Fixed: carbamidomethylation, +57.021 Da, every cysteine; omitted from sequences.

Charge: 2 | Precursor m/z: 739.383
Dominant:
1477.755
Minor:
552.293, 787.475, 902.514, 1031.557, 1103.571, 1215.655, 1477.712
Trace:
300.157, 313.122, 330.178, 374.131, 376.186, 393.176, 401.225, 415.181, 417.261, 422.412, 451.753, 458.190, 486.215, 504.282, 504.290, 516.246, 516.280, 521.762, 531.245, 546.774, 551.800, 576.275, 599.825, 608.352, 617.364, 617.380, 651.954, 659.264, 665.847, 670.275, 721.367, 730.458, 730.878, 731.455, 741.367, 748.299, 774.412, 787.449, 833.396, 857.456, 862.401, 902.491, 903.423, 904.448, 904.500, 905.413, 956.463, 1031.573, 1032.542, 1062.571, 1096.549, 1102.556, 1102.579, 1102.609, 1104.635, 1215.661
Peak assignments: 1031.557 y9, 787.475 y7, 902.514 y8, 504.290 y4, 617.380 y5, 551.800 y10²⁺, 730.878 precursor-NH3²⁺, 1215.661 y11, 1102.579 y10, 330.178 int SNK, 576.275 b5, 516.280 y9²⁺, 599.825 y11-NH3²⁺, 730.458 y6, 451.753 y8²⁺, 665.847 y12²⁺, 376.186 b3, 300.157 int DLA, 417.261 y3, 415.181 int EDGL, 956.463 b9-H2O
Possible identities:
1. FDLAEDGLLSNKR, near certain
Mods: none
Calculated mass: 1476.7573 Da
Intensity explained: 24%
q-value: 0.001
Species: Caulobacter vibrioides
Termini: one end was not made by the enzyme
Order not shown by the fragments: N11-R13

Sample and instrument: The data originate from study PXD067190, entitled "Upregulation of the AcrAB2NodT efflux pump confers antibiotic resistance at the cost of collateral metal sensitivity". This one is from Caulobacter vibrioides. Sample details: material: whole cells (total protein fraction). The proteins underwent trypsin digestion. Instrument of acquisition: timsTOF Pro.